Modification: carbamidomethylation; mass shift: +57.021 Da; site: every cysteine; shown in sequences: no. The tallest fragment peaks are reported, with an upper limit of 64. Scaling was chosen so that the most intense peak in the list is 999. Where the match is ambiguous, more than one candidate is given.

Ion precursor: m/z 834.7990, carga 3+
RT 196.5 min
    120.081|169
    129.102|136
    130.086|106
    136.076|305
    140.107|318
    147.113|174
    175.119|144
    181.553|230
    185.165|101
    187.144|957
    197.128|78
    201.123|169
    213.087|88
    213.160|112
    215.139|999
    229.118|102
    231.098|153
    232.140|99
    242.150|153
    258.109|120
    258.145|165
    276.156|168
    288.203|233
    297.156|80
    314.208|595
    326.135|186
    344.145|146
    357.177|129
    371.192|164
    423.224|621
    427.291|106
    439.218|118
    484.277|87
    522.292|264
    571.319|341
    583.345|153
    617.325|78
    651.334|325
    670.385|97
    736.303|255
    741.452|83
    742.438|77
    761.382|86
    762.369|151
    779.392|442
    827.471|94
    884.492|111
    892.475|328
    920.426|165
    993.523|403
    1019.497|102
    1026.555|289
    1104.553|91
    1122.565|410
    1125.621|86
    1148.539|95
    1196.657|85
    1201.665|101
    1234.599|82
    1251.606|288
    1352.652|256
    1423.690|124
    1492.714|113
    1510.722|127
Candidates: {"AK[Propionyl]DIVPGDIVEIAVGDK[Propionyl]VPADIR": "about even"}
Precursor neutral mass: 2501.375 Da
Marked peaks: 571.319 [y(5)+]; 1026.555 [y(9)+]; 288.203 [y(2)+]; 371.192 [b(3)+]; 583.345 [b(5)+]; 175.119 [y(1)+]; 670.385 [y(6)+]; 484.277 [b(4)+]; 1125.621 [y(10)+]; 1196.657 [y(11)+]

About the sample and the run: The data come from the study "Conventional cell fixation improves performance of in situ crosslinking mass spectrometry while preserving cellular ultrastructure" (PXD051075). The study covers Escherichia coli and Homo sapiens. Recorded for this sample: strain: A549; material: cells; treatment: 4% formaldehyde fixation; dose: 1 mM labeling reagent; time: 30 min labeling; medium: Ham's F-12K with 10% FBS. The protein sample was treated with trypsin for digestion. Tandem mass spectra were obtained on Orbitrap Eclipse by means of HCD fragmentation.